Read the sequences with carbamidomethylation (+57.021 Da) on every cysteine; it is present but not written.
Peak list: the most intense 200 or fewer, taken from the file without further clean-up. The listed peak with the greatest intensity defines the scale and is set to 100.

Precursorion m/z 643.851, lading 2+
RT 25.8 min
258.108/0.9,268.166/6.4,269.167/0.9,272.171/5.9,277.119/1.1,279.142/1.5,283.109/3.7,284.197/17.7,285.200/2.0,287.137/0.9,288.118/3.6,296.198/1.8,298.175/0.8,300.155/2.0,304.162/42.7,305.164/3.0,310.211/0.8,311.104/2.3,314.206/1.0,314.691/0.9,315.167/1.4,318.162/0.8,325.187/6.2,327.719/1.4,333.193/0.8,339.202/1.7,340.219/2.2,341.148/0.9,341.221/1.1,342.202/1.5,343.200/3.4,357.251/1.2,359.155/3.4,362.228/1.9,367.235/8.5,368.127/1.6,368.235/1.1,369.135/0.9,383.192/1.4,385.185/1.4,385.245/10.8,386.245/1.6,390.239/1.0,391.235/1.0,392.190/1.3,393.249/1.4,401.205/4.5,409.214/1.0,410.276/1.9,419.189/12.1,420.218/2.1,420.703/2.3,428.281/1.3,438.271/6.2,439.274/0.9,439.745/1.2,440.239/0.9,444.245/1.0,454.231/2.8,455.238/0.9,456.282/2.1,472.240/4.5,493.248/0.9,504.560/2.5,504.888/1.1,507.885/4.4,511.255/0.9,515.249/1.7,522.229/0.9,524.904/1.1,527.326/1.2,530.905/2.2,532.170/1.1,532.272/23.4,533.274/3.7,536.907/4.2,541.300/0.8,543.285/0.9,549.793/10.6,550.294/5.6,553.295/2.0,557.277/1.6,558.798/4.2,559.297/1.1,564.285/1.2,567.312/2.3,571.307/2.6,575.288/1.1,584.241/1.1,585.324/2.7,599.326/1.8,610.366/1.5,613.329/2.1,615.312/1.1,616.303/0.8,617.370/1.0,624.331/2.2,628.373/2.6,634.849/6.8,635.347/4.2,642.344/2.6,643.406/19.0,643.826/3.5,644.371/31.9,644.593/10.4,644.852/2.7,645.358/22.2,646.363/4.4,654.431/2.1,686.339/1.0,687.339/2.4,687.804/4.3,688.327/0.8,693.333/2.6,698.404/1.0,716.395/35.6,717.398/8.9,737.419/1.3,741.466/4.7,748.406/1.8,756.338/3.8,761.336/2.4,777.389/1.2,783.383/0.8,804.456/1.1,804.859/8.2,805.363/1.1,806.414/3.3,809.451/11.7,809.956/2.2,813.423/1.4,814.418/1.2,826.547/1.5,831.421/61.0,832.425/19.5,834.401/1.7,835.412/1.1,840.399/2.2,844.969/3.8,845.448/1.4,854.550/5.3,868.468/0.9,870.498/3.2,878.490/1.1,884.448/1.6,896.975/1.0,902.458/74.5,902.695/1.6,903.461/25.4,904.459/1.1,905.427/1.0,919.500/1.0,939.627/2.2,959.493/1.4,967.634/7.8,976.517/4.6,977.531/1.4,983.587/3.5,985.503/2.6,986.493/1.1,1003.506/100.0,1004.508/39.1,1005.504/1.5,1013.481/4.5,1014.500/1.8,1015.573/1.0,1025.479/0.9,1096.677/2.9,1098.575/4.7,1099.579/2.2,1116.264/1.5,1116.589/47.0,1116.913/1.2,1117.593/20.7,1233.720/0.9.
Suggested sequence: AVLTADAIIDER [high]
Molecular formula: C55H95N15O20 | Theoretical neutral mass: 1285.6878 Da | Matched intensity: 66% | Cleavages seen: 8 of 11 | Protein match: Adenylate cyclase (MXAN_3956, Q1D5D7) | Position in protein: 267-278 | Taxon: Myxococcus xanthus
Ions assigned: 258.108 -> int ADA, 284.197 -> b3, 285.200 -> b3 M+1, 287.137 -> y2-NH3, 288.118 -> int TAD, 296.198 -> int VLT-H2O, 300.155 -> int DAI, 304.162 -> y2, 305.164 -> y2 M+1, 314.206 -> int VLT, 342.202 -> int IID, 357.251 -> a4, 359.155 -> int TADA, 367.235 -> b4-H2O, 368.235 -> b4-H2O M+1, 385.245 -> b4, 386.245 -> b4 M+1, 401.205 -> int LTAD, 419.189 -> y3, 438.271 -> b5-H2O, 439.274 -> b5-H2O M+1, 456.282 -> b5, 493.248 -> y9-H2O++, 515.249 -> y4-NH3, 532.272 -> y4, 533.274 -> y4 M+1, 549.793 -> y10-H2O++, 550.294 -> y10-H2O++ M+1, 553.295 -> b6-H2O, 558.798 -> y10++, 559.297 -> y10++ M+1, 571.307 -> b6, 599.326 -> y11-H2O++, 624.331 -> b7-H2O, 634.849 -> prec-H2O++, 635.347 -> prec-H2O++ M+1, 716.395 -> y6, 717.398 -> y6 M+1, 737.419 -> b8-H2O, 831.421 -> y7, 832.425 -> y7 M+1, 884.448 -> y8-H2O, 902.458 -> y8, 903.461 -> y8 M+1, 904.459 -> y8 M+2, 985.503 -> y9-H2O, 1003.506 -> y9, 1004.508 -> y9 M+1, 1005.504 -> y9 M+2, 1098.575 -> y10-H2O, 1099.579 -> y10-H2O M+1, 1116.589 -> y10, 1117.593 -> y10 M+1
Probable second peptide in the scan: RLSGLTLLLPHGYEGQGPEHSSAR, charge 4, m/z 644.59; its peaks: 420.218 -> y4, 527.326 -> b5, 557.277 -> y5, 741.466 -> b7, 840.399 -> y8, 854.550 -> b8, 967.634 -> b9, 1025.479 -> y10

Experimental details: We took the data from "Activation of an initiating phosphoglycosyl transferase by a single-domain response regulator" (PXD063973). Source organism: Myxococcus xanthus DK 1622. Recorded for this sample: strain: DK1622 background; material: cells. Cleaved with trypsin. Note that the data were acquired on Orbitrap Exploris 480 with HCD fragmentation.